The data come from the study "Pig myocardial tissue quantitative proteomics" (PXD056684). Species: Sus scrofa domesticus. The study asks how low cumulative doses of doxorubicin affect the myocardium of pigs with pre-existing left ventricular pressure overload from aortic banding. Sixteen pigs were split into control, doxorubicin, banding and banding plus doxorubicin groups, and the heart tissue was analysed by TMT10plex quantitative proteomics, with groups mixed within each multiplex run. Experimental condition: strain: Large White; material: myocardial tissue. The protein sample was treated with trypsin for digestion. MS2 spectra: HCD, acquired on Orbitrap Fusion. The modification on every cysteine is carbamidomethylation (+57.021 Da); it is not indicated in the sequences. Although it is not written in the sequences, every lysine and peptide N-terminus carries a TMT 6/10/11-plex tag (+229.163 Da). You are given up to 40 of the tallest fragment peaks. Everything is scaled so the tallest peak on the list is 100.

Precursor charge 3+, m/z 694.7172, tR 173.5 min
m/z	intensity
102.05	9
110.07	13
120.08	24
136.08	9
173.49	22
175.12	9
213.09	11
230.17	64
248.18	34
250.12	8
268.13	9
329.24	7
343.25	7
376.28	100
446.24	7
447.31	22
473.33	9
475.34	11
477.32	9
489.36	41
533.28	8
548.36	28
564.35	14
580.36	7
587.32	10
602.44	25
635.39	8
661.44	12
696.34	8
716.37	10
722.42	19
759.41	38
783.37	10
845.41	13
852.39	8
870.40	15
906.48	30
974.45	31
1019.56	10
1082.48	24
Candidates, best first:
1. TDSYSSPDPTSLLLK: 99%
Elemental formula: C87[13C]8H154N18[15N]2O31; Precursor error: -0.0 ppm; Bond coverage: 9 of 14; Measured neutral mass: 2081.130 Da
Ion assignments:
* 136.08 = imm Y
* 230.17 = intact tag
* 376.28 = y1+
* 446.24 = b2+
* 489.36 = y2+
* 533.28 = b3+
* 602.44 = y3+
* 696.34 = b4+
* 783.37 = b5+
* 852.39 = b6-H2O+
* 870.40 = b6+
* 1082.48 = b8+
Probable second peptide in the scan: LEDEEEMNAELTAK, 3+, precursor 694.02. Ions: y2+ 447.31, y3+ 548.36, b3+ 587.32, y4+ 661.44, b4+ 716.37, b5+ 845.41, b6+ 974.45